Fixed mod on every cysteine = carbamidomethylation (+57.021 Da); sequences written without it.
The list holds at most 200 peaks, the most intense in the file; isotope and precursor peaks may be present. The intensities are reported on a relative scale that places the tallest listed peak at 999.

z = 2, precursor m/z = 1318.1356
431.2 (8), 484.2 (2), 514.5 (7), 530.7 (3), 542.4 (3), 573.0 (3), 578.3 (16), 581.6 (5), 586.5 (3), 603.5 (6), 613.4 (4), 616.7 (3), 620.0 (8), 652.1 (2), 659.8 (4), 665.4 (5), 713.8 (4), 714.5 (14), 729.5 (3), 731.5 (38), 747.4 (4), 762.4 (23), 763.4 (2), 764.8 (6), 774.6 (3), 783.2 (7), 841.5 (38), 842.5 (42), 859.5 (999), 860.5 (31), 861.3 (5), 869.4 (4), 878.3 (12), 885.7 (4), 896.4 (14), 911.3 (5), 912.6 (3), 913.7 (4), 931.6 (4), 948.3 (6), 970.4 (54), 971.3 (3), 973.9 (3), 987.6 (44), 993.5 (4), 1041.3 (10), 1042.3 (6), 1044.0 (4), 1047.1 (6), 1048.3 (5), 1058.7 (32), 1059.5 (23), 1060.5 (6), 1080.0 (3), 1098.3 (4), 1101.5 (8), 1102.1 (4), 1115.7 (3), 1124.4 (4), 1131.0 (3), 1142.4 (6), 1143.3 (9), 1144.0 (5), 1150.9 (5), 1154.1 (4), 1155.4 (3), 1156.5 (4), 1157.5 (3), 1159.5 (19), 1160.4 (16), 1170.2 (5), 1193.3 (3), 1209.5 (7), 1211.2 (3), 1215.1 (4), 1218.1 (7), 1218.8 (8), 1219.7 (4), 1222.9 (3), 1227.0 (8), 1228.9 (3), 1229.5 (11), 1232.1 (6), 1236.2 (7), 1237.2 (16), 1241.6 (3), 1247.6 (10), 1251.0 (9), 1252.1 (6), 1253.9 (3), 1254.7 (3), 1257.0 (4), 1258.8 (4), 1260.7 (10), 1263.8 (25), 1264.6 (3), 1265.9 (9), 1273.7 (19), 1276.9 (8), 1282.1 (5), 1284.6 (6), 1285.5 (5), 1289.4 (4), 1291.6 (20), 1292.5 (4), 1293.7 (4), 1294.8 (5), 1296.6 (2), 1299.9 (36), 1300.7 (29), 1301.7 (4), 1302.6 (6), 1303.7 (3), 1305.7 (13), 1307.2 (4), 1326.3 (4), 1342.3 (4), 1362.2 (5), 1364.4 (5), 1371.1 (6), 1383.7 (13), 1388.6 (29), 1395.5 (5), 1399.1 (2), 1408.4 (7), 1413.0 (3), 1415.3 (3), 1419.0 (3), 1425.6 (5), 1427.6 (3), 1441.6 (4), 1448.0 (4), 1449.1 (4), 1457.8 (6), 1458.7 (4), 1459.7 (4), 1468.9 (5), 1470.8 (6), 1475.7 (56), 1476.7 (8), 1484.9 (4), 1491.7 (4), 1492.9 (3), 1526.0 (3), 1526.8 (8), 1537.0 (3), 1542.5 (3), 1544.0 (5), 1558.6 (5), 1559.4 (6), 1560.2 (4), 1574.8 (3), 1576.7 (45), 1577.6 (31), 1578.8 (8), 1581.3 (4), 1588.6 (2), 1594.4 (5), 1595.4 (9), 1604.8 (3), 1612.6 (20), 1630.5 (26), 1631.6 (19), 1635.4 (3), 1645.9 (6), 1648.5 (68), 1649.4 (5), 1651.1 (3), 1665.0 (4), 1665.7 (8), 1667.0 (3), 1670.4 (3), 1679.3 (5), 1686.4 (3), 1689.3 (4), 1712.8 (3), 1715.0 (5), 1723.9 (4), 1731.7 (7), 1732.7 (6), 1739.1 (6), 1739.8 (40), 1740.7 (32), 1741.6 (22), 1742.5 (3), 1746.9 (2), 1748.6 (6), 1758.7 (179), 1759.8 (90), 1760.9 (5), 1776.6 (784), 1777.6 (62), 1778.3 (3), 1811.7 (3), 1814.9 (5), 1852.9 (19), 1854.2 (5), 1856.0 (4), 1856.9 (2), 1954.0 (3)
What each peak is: 762.4 (y7), 763.4 (y7 iso1), 841.5 (y8-H2O), 842.5 (y8-NH3), 859.5 (y8), 860.5 (y8 iso1), 970.4 (y9-NH3), 971.3 (y9-NH3 iso1), 987.6 (y9), 1058.7 (y10), 1388.6 (y13), 1475.7 (y14), 1576.7 (y15), 1630.5 (b14-H2O), 1631.6 (b14-H2O iso1), 1648.5 (b14), 1649.4 (b14 iso1), 1739.8 (y16), 1740.7 (y16 iso1), 1758.7 (b15-H2O), 1776.6 (b15), 1777.6 (b15 iso1)
Potential peptides:
1) SLQQYYLYTSDNTAQPPSFIGNK, probability 99%
Backbone bonds with an ion: 8 of 22
Observed mass: 2634.257 Da

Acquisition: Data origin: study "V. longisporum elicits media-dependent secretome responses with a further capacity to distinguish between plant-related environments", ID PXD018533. This sample is of Verticillium longisporum origin. The study compares the secreted proteins (exoproteome) of the vascular plant pathogen Verticillium longisporum grown in different media, including non-plant media, pectin-rich simulated xylem medium and xylem sap extracted from Brassica napus. Pre-grown mycelium was shifted into each medium for four days, and supernatant proteins were analysed by gel-based label-free LC-MS/MS. Experimental condition: strain: Vl43; material: culture supernatant (exoproteome); medium: simulated xylem medium; time: 4 days in test medium after 4 days pre-culture. The protein sample was treated with trypsin for digestion. These are CID spectra acquired on LTQ Orbitrap Velos. MS2 resolution: low (0.5 m/z tolerance).